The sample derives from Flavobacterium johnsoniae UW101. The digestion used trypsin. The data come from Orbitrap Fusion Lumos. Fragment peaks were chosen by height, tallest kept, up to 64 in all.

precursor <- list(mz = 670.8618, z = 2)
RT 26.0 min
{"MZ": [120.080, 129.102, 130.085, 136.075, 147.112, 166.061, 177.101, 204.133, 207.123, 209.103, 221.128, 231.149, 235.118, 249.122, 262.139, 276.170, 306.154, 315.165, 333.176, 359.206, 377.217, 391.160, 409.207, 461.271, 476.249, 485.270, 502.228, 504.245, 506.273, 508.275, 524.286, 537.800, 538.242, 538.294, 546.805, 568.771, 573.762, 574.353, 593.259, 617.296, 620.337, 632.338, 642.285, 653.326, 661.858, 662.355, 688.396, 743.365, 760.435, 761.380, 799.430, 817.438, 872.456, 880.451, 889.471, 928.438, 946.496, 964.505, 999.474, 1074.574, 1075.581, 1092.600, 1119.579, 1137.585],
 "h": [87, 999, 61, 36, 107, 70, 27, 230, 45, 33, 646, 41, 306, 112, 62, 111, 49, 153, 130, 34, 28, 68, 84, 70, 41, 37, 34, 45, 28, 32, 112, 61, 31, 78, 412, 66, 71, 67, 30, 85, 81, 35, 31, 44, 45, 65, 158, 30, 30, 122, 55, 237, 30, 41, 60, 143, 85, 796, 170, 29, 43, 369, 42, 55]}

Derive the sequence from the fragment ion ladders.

For the precursor at m/z 670.8618 in charge state 2+, the neutral mass is 1339.709 Da.

y series, C-terminal residue first, counted from water plus a proton (19.018):
y1 147.112: +128.094 = K
y2 204.133: +57.021 = G
y3 333.176: +129.043 = E
y4 461.271: +128.095 = K
y5 574.353: +113.082 = L/I
y6 688.396: +114.043 = N
y7 817.438: +129.042 = E
y8 964.505: +147.067 = F
y9 1092.600: +128.095 = K
MH+ - last y ion: 248.12 = tentatively F + T, order unknown

b ions: N-terminus first, starting mass one proton (1.007):
b2 249.122: +248.115 = tentatively F + T, order unknown
b3 377.217: +128.095 = K
b4 524.286: +147.069 = F
b5 653.326: +129.040 = E
b7 880.451: +227.125 = tentatively A + R, or L/I + N, or Q + V, order unknown
b9 1137.585: +257.134 = tentatively A + W, or E + K, or R + T, order unknown
Delta (MH+ - H2O - last b): 185.12 = tentatively G + K, order unknown

So far the sequence reads <gap 248.115>KFENLKEGK, with masses in place of the unread parts. L is written for L/I.

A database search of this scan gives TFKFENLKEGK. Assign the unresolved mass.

248.115 = TF (calculated 248.116)
Calculated mass 1339.714 Da; observed 1339.709 Da.

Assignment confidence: almost certain, 99%
Annotation:
y1-H2O 129.102
y8 964.505
a2 221.128
y9^2 546.805
y9 1092.600
y7 817.438
y2 204.133
y6 688.396
y3-H2O 315.165
y3 333.176
b2 249.122
b4 524.286
int FK 276.170
y1 147.112
imm. F 120.080
y8-H2O 946.496
y10^2 620.337
y9-NH3^2 538.294
y4 461.271
int FEN 391.160
y5 574.353
prec-NH3^2 662.355
y9-H2O^2 537.800
y1-NH3 130.085
y7-H2O 799.430
b9 1137.585
int FENL 504.245
prec-H2O^2 661.858
b5 653.326
y9-NH3 1075.581
b9-H2O 1119.579
b7 880.451
int ENLK 485.270
b3-H2O 359.206
b4-H2O 506.273
b3 377.217